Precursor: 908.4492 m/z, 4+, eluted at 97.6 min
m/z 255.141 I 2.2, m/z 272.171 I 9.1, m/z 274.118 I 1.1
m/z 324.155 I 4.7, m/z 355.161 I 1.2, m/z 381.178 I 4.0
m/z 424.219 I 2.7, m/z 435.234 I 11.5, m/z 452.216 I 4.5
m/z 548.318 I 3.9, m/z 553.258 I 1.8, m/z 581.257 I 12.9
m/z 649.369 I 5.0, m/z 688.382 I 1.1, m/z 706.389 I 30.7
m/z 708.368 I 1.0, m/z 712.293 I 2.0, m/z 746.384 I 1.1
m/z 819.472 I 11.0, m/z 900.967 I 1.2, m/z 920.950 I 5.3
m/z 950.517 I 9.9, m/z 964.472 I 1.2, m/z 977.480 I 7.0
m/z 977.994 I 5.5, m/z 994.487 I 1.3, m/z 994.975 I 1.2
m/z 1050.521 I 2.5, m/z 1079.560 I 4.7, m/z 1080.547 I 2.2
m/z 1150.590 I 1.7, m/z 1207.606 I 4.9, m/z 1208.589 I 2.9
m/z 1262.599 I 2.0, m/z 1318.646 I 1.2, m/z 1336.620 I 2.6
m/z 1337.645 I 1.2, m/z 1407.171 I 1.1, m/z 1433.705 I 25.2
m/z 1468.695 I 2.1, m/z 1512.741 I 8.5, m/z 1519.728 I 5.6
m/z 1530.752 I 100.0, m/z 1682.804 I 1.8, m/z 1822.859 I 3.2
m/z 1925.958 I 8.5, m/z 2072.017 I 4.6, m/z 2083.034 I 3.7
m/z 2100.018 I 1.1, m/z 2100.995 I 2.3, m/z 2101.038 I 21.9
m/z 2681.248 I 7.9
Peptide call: DWKTSYRLPDGSIYTGLFPPEGAEMLGTLYPR [fairly confident]
Monoisotopic mass: 3629.7865 Da
Error: -5.2 ppm
Explained intensity: 87%
Bond coverage: 18 of 31
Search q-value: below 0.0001
Protein's organism: Sordaria macrospora
Precursor neutral mass: 3629.768 Da
Fragment assignments: 1530.75: y14, 706.39: y6, 1433.71: y13, 2101.04: b18, 581.26: internal PPEGAE, 435.23: y3, 819.47: y7, 950.52: y8, 272.17: y2, 1512.74: y14-H2O, 2681.25: b24, 977.48: b17(2+), 1519.73: b13, 920.95: b16(2+), 649.37: y5, 1207.61: y11, 1079.56: y9, 324.16: internal PPE, 452.22: internal PPEGA, 381.18: internal PPEG, 548.32: y4, 2083.03: b18-H2O, 1822.86: b16-H2O, 1050.52: b8, 255.14: y2-NH3, 1262.60: b10, 1682.80: b14, 1150.59: y10, 355.16: internal PEGA, 1318.65: y12-H2O, 274.12: a2, 688.38: y6-H2O

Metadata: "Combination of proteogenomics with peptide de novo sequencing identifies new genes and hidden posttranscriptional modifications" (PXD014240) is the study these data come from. Sample species: Sordaria macrospora. Experimental condition: strain: R19027 (wild type); genotype: wild type; genome: PRJNA391581; material: mycelium; time: 7 days; medium: BMM liquid medium; method: trypsin digestion, pH 8. The proteins were cleaved with trypsin.